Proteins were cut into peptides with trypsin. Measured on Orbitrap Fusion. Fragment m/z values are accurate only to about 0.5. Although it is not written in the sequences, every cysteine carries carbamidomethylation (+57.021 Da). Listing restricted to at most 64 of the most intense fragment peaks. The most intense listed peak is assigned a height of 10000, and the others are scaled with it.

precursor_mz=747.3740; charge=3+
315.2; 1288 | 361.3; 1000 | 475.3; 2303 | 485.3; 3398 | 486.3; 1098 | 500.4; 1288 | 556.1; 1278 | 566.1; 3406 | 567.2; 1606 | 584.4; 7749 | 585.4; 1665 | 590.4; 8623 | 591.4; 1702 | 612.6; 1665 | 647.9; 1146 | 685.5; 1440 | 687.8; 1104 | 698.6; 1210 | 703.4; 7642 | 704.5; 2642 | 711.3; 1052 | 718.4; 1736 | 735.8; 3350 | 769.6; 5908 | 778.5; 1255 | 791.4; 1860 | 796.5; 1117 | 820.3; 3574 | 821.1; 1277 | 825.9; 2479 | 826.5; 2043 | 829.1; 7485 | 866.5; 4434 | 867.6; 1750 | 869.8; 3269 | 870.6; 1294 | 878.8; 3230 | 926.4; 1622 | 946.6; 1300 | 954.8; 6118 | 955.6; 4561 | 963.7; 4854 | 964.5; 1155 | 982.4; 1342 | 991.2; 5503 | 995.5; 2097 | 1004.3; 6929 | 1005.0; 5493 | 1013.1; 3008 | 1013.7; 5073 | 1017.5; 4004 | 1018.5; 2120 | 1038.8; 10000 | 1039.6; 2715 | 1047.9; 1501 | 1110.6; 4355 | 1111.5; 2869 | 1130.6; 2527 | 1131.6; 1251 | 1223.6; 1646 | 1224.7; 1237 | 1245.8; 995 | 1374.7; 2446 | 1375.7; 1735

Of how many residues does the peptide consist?
It contains 20 residues.

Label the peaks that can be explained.
361.3 = y3 +TIK, 475.3 = y4 +N, 590.4 = y5 +D, 703.4 = y6 +L, 866.5 = y7 +Y, 995.5 = y8 +E, 1110.6 = y9 +D, 1223.6 = y10 +I, 612.6 = y10++, 647.9 = y11++ +A, 698.6 = y12++ +T, 778.5 = y13++ +C, 829.1 = y14++ +T, 878.8 = y15++ +V, 963.7 = y17++ +GL, 1013.1 = y18++ +V, 315.2 = b3 +SQV, 485.3 = b5 +GL, 584.4 = b6 +V, 685.5 = b7 +T, 946.6 = b9 +CT, 1017.5 = b10 +A, 1130.6 = b11 +I, 566.1 = b11++, 1245.8 = b12 +D, 1374.7 = b13 +E, 687.8 = b13++, 769.6 = b14++ +Y, 825.9 = b15++ +L, 991.2 = b18++ +DNT, 1047.9 = b19++ +I, 500.4 = b10-H2O++, 1038.8 = b19-H2O++, 486.3 = b5 iso1, 585.4 = b6 iso1, 591.4 = y5 iso1, 704.5 = y6 iso1, 867.6 = y7 iso1, 1018.5 = b10 iso1, 1111.5 = y9 iso1, 1131.6 = b11 iso1, 1224.7 = y10 iso1, 1375.7 = b13 iso1

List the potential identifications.
SQVGLVTCTAIDEYLDNTIK, probability 0.99

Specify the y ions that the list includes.
y3, y4, y5, y6, y7, y8, y9, y10, y11, y12, y13, y14, y15, y17 and y18.

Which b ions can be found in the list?
b3, b5, b6, b7, b9, b10, b11, b12, b13, b14, b15, b18 and b19.